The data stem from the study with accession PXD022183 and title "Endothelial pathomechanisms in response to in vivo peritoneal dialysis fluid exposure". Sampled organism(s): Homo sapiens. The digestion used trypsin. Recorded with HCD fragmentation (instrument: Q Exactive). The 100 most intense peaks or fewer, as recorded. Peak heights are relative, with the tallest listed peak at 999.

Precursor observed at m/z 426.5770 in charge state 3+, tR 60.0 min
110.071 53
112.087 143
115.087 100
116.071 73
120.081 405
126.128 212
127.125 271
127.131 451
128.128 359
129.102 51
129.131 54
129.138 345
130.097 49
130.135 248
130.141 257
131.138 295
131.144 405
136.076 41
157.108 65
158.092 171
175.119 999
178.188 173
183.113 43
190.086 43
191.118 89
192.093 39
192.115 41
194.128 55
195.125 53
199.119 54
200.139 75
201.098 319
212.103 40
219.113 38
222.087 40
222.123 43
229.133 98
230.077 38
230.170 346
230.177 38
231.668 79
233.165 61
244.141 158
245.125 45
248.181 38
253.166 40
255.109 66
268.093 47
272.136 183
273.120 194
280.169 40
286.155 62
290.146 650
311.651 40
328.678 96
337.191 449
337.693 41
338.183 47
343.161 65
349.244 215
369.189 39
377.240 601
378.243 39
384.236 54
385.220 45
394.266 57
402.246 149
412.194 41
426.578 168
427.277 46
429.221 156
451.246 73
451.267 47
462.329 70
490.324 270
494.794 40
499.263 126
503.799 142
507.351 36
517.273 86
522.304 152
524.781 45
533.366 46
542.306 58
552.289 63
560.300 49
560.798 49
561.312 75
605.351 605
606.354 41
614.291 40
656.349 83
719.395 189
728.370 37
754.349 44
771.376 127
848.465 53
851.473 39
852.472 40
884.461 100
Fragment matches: 175.119 y1 +R, 290.146 y2 +D, 280.169 y4(2+) +LR, 337.191 y5(2+) +N, 451.246 y7(2+) +ID, 377.240 b1 +[TMT6plex]-F, 490.324 b2 +I, 605.351 b3 +D, 719.395 b4 +N, 494.794 b6(2+) +LR, 157.108 y1-H2O, 158.092 y1-NH3, 272.136 y2-H2O, 273.120 y2-NH3, 429.221 y3-NH3, 542.306 y4-NH3, 656.349 y5-NH3, 328.678 y5-NH3(2+), 771.376 y6-NH3, 884.461 y7-NH3, 349.244 a1, 462.329 a2, 426.578 precursor(3+), 230.077 internal DN, 343.161 internal IDN, 384.236 internal NLR, 385.220 internal LRD, 499.263 internal DNLR, 112.087 immonium R-NH3, 120.081 immonium F, 230.170 tag ion, 126.128 tag reporter, 127.125 tag reporter, 127.131 tag reporter, 128.128 tag reporter, 129.131 tag reporter, 129.138 tag reporter, 130.135 tag reporter, 130.141 tag reporter, 131.138 tag reporter, 131.144 tag reporter, 337.693 y5(2+) iso1, 378.243 b1 iso1, 606.354 b3 iso1
Best hit: [TMT6plex]-FIDNLRDR
Match confidence: 95%
Runners-up: none
PTMs: a TMT 6/10/11-plex tag on the N-terminus
Molecular formula: C53[13C]4H93N16[15N]O16
Calculated monoisotopic mass: 1276.7091 Da
Backbone bonds with an ion: 6 of 7
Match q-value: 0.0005
Observed mass: 1276.709 Da
Stretches of unproven order: L5-R6